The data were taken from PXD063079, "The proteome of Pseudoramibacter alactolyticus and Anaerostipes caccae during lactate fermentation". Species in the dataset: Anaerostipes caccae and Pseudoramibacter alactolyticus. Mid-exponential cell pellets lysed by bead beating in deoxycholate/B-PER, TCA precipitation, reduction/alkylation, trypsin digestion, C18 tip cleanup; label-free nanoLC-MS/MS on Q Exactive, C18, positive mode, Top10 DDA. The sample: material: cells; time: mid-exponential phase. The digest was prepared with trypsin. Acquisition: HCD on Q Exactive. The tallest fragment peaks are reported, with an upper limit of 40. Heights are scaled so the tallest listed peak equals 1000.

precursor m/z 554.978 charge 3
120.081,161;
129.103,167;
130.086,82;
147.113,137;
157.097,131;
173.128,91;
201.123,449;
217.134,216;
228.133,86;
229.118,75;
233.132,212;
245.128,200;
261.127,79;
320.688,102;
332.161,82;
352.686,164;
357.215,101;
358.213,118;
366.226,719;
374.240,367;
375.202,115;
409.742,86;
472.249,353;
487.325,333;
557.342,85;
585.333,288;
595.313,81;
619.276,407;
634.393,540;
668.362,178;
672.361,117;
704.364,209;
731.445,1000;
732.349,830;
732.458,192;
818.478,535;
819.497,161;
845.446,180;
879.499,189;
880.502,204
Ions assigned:
ion	m/z
y1 +K	147.113
y3 +NL	374.240
y4 +I	487.325
y5 +F	634.393
y6 +P	731.445
y6(2+)	366.226
y7 +S	818.478
y7(2+)	409.742
b2 +M[+15.9949]I	261.127
b5 +KDD	619.276
b7 +LL	845.446
y1-18	129.103
y1-17	130.086
y3-17	357.215
b6-64	668.362
a2	233.132
int LS-28	173.128
int LS	201.123
int PF-28	217.134
int IN	228.133
int DL	229.118
int PF	245.128
int SPF	332.161
int PFI	358.213
int FIN	375.202
Imm-F	120.081
Suggested sequence: M[+15.9949]IKDDLLSPFINLK [confident]
PTMs: oxidation on M1; Monoisotopic mass: 1661.9062 Da; Protein's organism: Anaerostipes caccae; Neutral mass: 1661.912 Da; Stretches of unproven order: M1-I2, K3-D5, N12-L13